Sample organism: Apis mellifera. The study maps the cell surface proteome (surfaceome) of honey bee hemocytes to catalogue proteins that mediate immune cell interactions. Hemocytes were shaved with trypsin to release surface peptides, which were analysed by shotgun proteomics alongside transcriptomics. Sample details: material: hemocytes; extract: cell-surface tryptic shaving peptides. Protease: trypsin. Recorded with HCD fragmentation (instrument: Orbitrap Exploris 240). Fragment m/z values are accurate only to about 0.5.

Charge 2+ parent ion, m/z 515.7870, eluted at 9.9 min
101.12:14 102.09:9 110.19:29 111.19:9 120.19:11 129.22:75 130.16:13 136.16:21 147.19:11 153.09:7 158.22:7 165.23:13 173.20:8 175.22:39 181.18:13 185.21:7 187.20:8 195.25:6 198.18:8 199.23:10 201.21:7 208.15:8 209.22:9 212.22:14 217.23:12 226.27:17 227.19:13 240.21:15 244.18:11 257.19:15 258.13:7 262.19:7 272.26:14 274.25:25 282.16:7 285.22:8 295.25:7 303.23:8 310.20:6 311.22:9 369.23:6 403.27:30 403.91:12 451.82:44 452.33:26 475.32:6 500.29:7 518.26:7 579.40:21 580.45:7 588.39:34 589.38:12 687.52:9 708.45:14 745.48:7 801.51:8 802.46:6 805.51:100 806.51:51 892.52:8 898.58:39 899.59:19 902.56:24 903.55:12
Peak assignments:
mz,ion
805.51,y(6)
806.51,y(6) iso1
451.82,y(7)++
175.22,y(1)
403.27,y(6)++
452.33,b(4)
902.56,y(7)
579.40,y(4)
136.16,Imm-Y
226.27,b(2)
101.12,a(1)
708.45,y(5)
903.55,y(7) iso1
209.22,b(2)-NH3
208.15,b(2)-H2O
285.22,y(2)-H2O
198.18,a(2)
303.23,y(2)
158.22,y(1)-NH3
580.45,y(4) iso1
295.25,a(3)
Likeliest peptide: KPPEYLQR, probability 99%
Chemical formula: C47H75N13O13
Precursor mass error: -1.2 ppm
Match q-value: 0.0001
Protein match: Fumarylacetoacetate hydrolase domain-containing protein 2A isoform X1 (LOC410635, A0A7M7GA24)
Order not fixed by the main ion series: Y5-L6